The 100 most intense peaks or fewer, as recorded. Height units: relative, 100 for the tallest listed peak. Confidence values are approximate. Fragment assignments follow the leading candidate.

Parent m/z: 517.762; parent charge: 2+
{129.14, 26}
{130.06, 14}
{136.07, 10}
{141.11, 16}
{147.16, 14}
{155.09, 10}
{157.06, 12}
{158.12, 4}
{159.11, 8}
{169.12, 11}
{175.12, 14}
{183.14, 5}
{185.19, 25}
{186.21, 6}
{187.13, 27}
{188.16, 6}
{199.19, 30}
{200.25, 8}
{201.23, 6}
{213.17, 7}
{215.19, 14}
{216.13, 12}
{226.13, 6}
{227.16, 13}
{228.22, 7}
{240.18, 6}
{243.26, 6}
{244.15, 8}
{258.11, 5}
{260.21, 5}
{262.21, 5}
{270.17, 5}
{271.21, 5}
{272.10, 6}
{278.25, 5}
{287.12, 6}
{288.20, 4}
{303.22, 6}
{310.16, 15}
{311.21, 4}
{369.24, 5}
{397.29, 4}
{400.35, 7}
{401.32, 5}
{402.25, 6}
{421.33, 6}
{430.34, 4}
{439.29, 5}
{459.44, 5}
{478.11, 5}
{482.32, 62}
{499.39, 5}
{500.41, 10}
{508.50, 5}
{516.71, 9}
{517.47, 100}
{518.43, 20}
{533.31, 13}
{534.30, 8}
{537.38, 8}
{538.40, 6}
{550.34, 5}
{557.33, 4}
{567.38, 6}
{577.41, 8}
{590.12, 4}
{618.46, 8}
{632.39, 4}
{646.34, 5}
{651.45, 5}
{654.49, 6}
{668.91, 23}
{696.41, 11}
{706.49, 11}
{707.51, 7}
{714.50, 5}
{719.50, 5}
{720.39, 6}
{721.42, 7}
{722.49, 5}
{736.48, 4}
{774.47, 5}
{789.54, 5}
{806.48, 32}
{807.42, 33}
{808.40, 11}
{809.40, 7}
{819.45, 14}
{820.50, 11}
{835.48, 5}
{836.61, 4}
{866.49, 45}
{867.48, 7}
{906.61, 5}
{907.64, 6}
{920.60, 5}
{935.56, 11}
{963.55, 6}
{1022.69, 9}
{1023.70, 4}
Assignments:
| m/z | ion |
|---|---|
| 147.16 | y1 |
| 310.16 | y2 |
| 439.29 | y3 |
| 567.38 | y4 |
| 696.41 | y5 |
| 866.49 | y7 |
| 963.55 | y8 |
| 482.32 | y8^2 |
| 169.12 | b2 |
| 226.13 | b3 |
| 129.14 | y1-H2O |
| 550.34 | y4-NH3 |
| 141.11 | a2 |
| 136.07 | imm(Y) |
| 867.48 | y7+i |
Suggested sequence: APGLEQEYK (prob. 99%)
Modified residues: none | Monoisotopic mass: 1033.5080 Da | Matched intensity: 23% | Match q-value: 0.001 | Protein match: Glucose-6-phosphate 1-dehydrogenase (zwf, P57405) | Residues whose order the peaks leave open: none

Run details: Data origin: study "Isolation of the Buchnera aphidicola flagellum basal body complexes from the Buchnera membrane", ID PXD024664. organism=Buchnera aphidicola str. APS (Acyrthosiphon pisum). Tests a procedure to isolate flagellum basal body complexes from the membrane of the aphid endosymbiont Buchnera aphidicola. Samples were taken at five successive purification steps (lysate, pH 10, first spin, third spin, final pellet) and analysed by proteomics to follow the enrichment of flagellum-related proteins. Recorded for this sample: strain: APS (symbiont of Acyrthosiphon pisum); material: Buchnera cells isolated from pea aphids; host: Acyrthosiphon pisum line LSR1, 4th instar. The enzyme used for digestion was trypsin. Spectra were acquired on Orbitrap Fusion. Expect fragment mass errors of up to 0.5 m/z.